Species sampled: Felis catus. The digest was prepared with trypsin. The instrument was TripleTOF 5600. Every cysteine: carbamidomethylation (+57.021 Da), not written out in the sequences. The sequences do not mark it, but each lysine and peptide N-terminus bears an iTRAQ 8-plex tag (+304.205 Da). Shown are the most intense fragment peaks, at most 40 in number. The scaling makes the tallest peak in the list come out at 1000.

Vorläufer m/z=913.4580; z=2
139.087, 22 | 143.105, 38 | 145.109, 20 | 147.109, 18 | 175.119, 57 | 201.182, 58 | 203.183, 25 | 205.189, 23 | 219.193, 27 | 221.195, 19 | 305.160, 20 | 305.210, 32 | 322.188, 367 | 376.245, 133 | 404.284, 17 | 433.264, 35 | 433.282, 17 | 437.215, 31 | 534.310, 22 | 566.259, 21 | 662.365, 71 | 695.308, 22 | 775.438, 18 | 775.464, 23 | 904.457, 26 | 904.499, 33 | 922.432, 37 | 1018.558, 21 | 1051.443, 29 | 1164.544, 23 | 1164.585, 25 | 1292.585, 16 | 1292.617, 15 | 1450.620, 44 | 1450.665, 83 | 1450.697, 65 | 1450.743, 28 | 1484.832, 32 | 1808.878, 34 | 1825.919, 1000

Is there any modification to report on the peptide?
Negative.

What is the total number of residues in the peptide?
Its length is 13 residues.

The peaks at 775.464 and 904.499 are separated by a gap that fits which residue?
The peaks are 129.035 apart, matching glutamate (E) with residue mass 129.043.

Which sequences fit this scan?
AGTQIENIEEDFR - 99%

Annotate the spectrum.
{"y1": 175.119, "y2": 322.188, "y3": 437.215, "y4": 566.259, "y5": 695.308, "y7": 922.432, "y9": 1164.544, "y10": 1292.617, "y12": 1450.697, "b1": 376.245, "b2": 433.264, "b3": 534.310, "b4": 662.365, "b5": 775.464, "b6": 904.499, "b7": 1018.558, "y2-NH3": 305.160, "precursor-H2O^2": 904.457, "precursor": 1825.919}

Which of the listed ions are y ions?
y1, y2, y3, y4, y5, y7, y9, y10 and y12.

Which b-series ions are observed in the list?
b1, b2, b3, b4, b5, b6 and b7.

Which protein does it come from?
Actinin alpha 1 (ACTN1, A0ABI8ADT8), residues 48 to 60; the same sequence is also encoded elsewhere (other genes: 2).